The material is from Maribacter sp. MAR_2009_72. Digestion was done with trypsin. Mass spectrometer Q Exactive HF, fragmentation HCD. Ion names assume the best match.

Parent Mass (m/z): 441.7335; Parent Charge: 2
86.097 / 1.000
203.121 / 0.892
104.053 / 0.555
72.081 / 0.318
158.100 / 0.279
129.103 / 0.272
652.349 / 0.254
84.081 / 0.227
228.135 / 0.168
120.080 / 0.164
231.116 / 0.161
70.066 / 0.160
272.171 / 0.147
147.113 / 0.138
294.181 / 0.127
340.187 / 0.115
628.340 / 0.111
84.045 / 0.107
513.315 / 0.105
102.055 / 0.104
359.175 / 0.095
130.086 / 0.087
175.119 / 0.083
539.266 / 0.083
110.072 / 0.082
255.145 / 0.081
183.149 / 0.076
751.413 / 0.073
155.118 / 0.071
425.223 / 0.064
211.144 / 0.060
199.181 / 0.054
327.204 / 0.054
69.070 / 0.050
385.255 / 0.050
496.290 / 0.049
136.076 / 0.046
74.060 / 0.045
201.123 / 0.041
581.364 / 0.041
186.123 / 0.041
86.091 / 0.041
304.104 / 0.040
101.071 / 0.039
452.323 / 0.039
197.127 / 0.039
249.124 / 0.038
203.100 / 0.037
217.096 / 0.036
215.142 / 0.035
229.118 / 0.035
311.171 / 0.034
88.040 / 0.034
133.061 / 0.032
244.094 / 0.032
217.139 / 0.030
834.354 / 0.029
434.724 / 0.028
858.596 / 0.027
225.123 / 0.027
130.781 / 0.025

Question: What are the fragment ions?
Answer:
- imm V, 72.081
- imm K-NH3, 84.081
- imm L/I, 86.097
- imm M, 104.053
- imm F, 120.080
- y1-H2O, 129.103
- y1-NH3, 130.086
- y1, 147.113
- a2, 203.121
- int(LN), 228.135
- b2, 231.116
- y2, 294.181
- int(VLN), 327.204
- int(LNM), 359.175
- y3, 425.223
- y4, 539.266
- y5, 652.349
- y6, 751.413

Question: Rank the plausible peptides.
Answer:
#1 MVLNMFK - 99%

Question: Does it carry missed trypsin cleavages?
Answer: None present.

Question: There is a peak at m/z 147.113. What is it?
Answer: Ion: y1. m/z: 147.113. Corresponds to the last residue (K), charge 1+.

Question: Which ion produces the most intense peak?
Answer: Peak m/z 86.097 -> imm L/I: the immonium ion of leucine or isoleucine.